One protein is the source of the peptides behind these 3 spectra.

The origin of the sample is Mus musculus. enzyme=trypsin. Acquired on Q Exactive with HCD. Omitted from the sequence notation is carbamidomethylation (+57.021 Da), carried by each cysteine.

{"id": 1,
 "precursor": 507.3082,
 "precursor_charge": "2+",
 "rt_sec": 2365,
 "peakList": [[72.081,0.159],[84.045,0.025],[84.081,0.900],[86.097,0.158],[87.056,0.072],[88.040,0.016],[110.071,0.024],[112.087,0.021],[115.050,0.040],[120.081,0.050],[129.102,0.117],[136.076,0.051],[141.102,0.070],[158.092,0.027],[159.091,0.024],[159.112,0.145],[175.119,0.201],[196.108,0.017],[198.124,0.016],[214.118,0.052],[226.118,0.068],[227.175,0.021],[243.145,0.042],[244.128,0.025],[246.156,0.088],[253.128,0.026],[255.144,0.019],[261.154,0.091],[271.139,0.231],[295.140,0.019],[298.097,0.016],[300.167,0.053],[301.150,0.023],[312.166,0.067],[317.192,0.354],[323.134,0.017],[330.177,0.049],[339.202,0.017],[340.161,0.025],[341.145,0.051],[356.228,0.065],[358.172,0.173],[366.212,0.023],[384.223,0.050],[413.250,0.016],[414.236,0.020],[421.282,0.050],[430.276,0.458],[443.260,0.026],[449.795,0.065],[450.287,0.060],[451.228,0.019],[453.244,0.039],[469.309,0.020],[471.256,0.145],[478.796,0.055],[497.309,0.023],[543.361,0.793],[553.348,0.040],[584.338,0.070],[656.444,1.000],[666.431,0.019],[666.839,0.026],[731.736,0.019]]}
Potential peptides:
#1 DK[GG]LLIAAR [firm]
Annotated peaks:
86.097  immonium L/I
88.040  a1
112.087  immonium R-NH3
158.092  y1-NH3
175.119  y1
227.175  internal LL
246.156  y2
300.167  y3-NH3
317.192  y3
330.177  a2
340.161  b2-H2O
341.145  b2-NH3
356.228  internal K[GG]L
358.172  b2
413.250  y4-NH3
430.276  y4
443.260  a3
449.795  y7^2+
453.244  b3-H2O
469.309  internal K[GG]LL
471.256  b3
543.361  y5
584.338  b4
656.444  y6

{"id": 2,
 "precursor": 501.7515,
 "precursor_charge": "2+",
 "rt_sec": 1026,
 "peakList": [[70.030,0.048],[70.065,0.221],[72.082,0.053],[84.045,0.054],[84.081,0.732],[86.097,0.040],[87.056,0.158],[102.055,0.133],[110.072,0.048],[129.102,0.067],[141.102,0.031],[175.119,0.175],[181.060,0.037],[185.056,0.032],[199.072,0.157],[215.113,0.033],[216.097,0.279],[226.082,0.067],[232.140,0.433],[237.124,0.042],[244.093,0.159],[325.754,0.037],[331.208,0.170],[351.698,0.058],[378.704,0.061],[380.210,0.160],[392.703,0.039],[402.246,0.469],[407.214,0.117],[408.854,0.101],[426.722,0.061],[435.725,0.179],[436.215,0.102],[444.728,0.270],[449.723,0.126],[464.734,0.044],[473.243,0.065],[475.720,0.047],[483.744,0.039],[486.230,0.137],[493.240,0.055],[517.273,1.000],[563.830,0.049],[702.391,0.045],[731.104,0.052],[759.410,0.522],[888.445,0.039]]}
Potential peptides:
#1 NEK[GG]DAVGR [firm]
Annotated peaks:
72.082  immonium V
84.045  immonium E-H2O
87.056  a1
102.055  immonium E
175.119  y1
215.113  y2-NH3
216.097  a2
226.082  b2-H2O
232.140  y2
244.093  b2
331.208  y3
380.210  y6^2+
402.246  y4
435.725  y7-H2O^2+
436.215  y7-NH3^2+
444.728  y7^2+
486.230  b3
493.240  precursor-NH3^2+
517.273  y5
759.410  y6
888.445  y7

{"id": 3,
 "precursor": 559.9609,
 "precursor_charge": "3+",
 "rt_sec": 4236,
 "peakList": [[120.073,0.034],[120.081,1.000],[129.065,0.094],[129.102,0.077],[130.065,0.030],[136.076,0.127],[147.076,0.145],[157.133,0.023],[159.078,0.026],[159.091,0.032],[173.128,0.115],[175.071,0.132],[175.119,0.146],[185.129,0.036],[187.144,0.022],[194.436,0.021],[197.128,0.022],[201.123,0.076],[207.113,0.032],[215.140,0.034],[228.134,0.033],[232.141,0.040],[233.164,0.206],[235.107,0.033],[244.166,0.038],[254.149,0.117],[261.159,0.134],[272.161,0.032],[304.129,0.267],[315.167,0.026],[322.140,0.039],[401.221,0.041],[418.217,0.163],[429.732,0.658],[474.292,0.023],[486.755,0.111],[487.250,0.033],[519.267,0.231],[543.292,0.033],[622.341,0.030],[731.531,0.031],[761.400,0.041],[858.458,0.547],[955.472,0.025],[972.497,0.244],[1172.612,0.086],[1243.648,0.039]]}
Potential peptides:
#1 SSFLASLNPK[GG]TWGR [firm]
Annotated peaks:
120.081  immonium F
147.076  a2
157.133  internal LA-CO
159.078  internal AS
159.091  immonium W
173.128  internal SL-CO
175.071  b2
175.119  y1
185.129  internal LA
201.123  internal SL
207.113  internal SF-CO
228.134  internal LN
232.141  y2
233.164  internal FL-CO
235.107  internal SF
254.149  internal LAS-H2O
261.159  internal FL
272.161  internal LAS
304.129  b3-H2O
315.167  internal SLN
322.140  b3
418.217  y3
429.732  y6^2+
486.755  y7^2+
519.267  y4
543.292  y8^2+
622.341  y10^2+
761.400  y5
858.458  y6
955.472  y7-NH3
972.497  y7
1172.612  y9
1243.648  y10

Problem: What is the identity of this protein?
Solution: E3 ubiquitin-protein ligase TRIP12 (Trip12, G5E870).